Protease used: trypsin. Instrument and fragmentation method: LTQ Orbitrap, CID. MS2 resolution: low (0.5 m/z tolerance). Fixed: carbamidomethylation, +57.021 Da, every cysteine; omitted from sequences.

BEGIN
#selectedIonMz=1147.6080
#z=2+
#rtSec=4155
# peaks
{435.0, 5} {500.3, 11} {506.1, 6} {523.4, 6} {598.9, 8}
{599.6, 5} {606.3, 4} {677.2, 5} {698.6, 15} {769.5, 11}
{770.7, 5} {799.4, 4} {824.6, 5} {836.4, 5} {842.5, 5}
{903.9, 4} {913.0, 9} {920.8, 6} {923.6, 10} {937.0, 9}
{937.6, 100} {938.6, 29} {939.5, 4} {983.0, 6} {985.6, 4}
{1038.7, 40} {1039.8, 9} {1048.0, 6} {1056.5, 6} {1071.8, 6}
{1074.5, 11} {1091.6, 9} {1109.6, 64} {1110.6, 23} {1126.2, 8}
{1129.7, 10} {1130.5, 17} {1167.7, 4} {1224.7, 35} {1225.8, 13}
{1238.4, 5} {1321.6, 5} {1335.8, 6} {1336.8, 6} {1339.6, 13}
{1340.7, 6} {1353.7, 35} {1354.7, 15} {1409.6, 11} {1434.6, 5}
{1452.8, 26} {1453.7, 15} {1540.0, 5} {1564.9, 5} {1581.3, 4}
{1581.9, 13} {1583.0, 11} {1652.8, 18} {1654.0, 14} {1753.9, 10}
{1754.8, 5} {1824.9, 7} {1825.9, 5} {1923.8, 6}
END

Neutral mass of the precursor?
The neutral mass is 2293.201 Da, from (m/z − 1.00728) × 2.

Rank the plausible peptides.
SIGIVATAEVEDATPAAVVSHTR (99%)

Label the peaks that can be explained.
| m/z | ion |
|---|---|
| 937.6 | y9 |
| 1109.6 | y11 |
| 1038.7 | y10 |
| 1353.7 | y13 |
| 1224.7 | y12 |
| 938.6 | y9 M+1 |
| 1452.8 | y14 |
| 1110.6 | y11 M+1 |
| 1652.8 | y16 |
| 1354.7 | y13 M+1 |
| 698.6 | y6 |
| 1453.7 | y14 M+1 |
| 1654.0 | y16 M+1 |
| 1581.9 | y15 |
| 1225.8 | y12 M+1 |
| 1339.6 | b14-H2O |
| 769.5 | y7 |
| 500.3 | y4 |
| 1583.0 | y15 M+1 |
| 1753.9 | y17 |
| 923.6 | b10-H2O |
| 913.0 | y18 2+ |
| 1091.6 | y11-H2O |
| 1039.8 | y10 M+1 |
| 1824.9 | y18 |
| 1336.8 | y13-NH3 |
| 523.4 | b6-H2O |
| 1335.8 | y13-H2O |
| 1340.7 | b14-H2O M+1 |
| 1825.9 | y18 M+1 |
| 1754.8 | y17 M+1 |
| 842.5 | b9 |
| 1564.9 | y15-NH3 |
| 824.6 | b9-H2O |
| 1167.7 | b12-H2O |

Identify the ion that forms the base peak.
m/z 937.6 represents y9, namely the last 9 residues (PAAVVSHTR), charge 1+.

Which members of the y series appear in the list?
y4, y6, y7, y9, y10, y11, y12, y13, y14, y15, y16, y17 and y18.

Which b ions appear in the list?
b9.

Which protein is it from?
Alkaline phosphatase (GGE66_004957, A0A7W9ZXJ1, Rhizobium leguminosarum), residues 232 to 254; number of other genes with the same peptide: 7.